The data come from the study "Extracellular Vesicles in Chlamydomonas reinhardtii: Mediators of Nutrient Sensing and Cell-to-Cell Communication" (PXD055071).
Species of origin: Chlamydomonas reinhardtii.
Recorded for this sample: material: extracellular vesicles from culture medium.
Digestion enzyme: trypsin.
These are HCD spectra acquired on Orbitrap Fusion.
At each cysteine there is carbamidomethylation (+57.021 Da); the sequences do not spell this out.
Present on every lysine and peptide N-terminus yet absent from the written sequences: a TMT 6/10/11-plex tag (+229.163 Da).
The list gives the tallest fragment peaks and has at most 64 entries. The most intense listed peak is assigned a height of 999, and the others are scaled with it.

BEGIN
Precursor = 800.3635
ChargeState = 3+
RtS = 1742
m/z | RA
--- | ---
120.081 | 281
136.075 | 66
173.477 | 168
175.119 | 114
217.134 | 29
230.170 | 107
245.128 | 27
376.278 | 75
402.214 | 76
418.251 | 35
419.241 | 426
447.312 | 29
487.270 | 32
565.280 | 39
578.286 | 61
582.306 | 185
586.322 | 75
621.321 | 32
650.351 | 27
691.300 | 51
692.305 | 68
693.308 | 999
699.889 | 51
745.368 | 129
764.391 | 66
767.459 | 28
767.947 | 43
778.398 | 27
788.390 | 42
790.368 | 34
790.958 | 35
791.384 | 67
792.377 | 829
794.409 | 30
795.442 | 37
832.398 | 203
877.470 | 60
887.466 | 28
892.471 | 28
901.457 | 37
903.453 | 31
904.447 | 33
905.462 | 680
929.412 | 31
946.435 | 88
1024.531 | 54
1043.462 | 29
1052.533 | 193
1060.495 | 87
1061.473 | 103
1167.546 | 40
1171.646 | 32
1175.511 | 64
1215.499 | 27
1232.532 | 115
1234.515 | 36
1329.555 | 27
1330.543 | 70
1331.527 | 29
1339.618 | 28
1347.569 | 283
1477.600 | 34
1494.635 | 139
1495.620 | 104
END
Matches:
* STCDVLFN(+0.98)GDNNSYYPFR - confident
Mods: deamidation on N8
Molecular formula: C103[13C]4H152N25[15N]O35S
Monoisotopic mass: 2398.0739 Da
Explained intensity: 80%
Backbone bonds with an ion: 15 of 17
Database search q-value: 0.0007
Precursor neutral mass: 2398.069 Da
Order taken from the database: S1-T2, P16-F17
Assignments:
* 120.08 = immonium F
* 136.08 = immonium Y
* 175.12 = y1+
* 217.13 = internal PF-CO
* 230.17 = intact tag
* 245.13 = internal PF
* 402.21 = y3-NH3+
* 418.25 = b2+
* 419.24 = y3+
* 565.28 = y4-NH3+
* 578.29 = b3+
* 582.31 = y4+
* 693.31 = b4+
* 745.37 = y5+
* 792.38 = b5+
* 832.40 = y6+
* 877.47 = a6+
* 887.47 = b6-H2O+
* 905.46 = b6+
* 929.41 = y7-NH3+
* 946.44 = y7+
* 1024.53 = a7+
* 1043.46 = y8-NH3+
* 1052.53 = b7+
* 1060.50 = y8+
* 1167.55 = b8+
* 1175.51 = y9+
* 1215.50 = y10-NH3+
* 1232.53 = y10+
* 1329.56 = y11-H2O+
* 1330.54 = y11-NH3+
* 1339.62 = b10+
* 1347.57 = y11+
* 1477.60 = y12-NH3+
* 1494.64 = y12+